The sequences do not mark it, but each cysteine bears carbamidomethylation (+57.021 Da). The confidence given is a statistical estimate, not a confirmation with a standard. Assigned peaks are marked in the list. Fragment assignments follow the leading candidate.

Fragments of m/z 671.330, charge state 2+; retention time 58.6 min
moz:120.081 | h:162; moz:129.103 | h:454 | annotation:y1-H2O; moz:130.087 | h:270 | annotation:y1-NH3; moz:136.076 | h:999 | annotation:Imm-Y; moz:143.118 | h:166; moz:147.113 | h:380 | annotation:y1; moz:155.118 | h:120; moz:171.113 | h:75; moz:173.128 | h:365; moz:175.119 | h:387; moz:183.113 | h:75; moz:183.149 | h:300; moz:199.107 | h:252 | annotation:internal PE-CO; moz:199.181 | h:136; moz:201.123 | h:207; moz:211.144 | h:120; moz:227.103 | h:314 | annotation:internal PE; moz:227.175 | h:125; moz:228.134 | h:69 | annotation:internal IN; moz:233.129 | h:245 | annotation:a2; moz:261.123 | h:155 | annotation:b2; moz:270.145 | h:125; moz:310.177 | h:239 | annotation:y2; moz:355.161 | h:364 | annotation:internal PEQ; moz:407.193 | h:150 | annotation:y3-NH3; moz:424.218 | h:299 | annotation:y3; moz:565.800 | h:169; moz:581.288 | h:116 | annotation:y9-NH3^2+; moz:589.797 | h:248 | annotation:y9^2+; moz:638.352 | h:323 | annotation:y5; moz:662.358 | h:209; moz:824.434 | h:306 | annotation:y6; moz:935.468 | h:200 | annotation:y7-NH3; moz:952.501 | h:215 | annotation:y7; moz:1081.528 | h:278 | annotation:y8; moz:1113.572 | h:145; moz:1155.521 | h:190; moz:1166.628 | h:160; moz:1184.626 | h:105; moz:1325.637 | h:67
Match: YPEQWTINYK (near certain)
PTMs: none | Calculated monoisotopic mass: 1340.6401 Da | Bonds covered: 8 of 9 | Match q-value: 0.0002 | Protein: S-adenosylmethionine-dependent methyltransferase domain-containing protein (CD630_35810, Q181I3) | Location: 71-80 | Organism: Clostridioides difficile | Observed mass: 1340.645 Da | Stretches of unproven order: T6-I7

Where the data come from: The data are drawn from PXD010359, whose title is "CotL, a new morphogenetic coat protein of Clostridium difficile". The sample was taken from Clostridioides difficile 630. Sample conditions: strain: 630; material: spores; extract: total spore proteins, urea 8 M. Digestion protease: trypsin. Instrument used: Q Exactive HF. Fragmentation used: HCD.